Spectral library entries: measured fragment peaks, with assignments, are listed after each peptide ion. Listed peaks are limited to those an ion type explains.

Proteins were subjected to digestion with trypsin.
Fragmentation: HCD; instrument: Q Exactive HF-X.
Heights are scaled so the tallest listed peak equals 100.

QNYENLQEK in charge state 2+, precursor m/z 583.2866
923.458 : 21 y7,
760.394 : 24 y6,
743.371 : 6 y6-NH3,
631.353 : 26 y5,
574.276 : 43 precursor-H2O(2+),
517.306 : 11 y4,
404.218 : 10 y3,
389.152 : 12 b3-NH3,
387.192 : 10 y3-NH3,
386.212 : 9 y3-H2O,
276.159 : 14 y2,
258.150 : 15 y2-H2O,
243.112 : 11 b2,
226.085 : 14 b2-NH3,
225.101 : 10 b2-H2O,
147.115 : 39 y1,
136.078 : 53 immonium Y,
130.109 : 12 y1-H2O+i,
130.088 : 22 y1-NH3,
129.104 : 100 y1-H2O,
102.057 : 7 immonium E,
101.109 : 6 immonium K,
101.073 : 26 a1
Certainty: 99%

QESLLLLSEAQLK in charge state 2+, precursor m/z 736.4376
1214.751 : 36 y11,
1127.723 : 10 y10,
1014.634 : 53 y9,
901.546 : 100 y8,
788.462 : 90 y7,
779.473 : 7 b7-H2O,
727.425 : 80 precursor-H2O(2+),
684.398 : 7 b6,
675.376 : 85 y6,
666.394 : 14 b6-H2O,
588.345 : 15 y5,
571.318 : 11 b5,
554.290 : 41 b5-NH3,
553.305 : 18 b5-H2O,
459.298 : 26 y4,
458.230 : 15 b4,
441.203 : 62 b4-NH3,
440.222 : 36 b4-H2O,
416.184 : 7 int(SEAQ),
388.262 : 12 y3,
371.235 : 6 y3-NH3,
345.145 : 23 b3,
330.172 : 9 int(ESL),
328.116 : 13 b3-NH3,
327.134 : 20 b3-H2O,
260.200 : 19 y2,
258.112 : 44 b2,
242.153 : 11 int(QL),
241.084 : 14 b2-NH3,
240.101 : 21 b2-H2O,
230.117 : 34 a2,
227.179 : 9 int(LL),
201.126 : 7 int(SL),
201.090 : 14 int(EA),
173.131 : 8 int(SL-CO),
147.115 : 25 y1,
130.088 : 11 y1-NH3,
129.104 : 24 y1-H2O,
102.057 : 13 immonium E,
101.073 : 19 a1
Certainty: 90%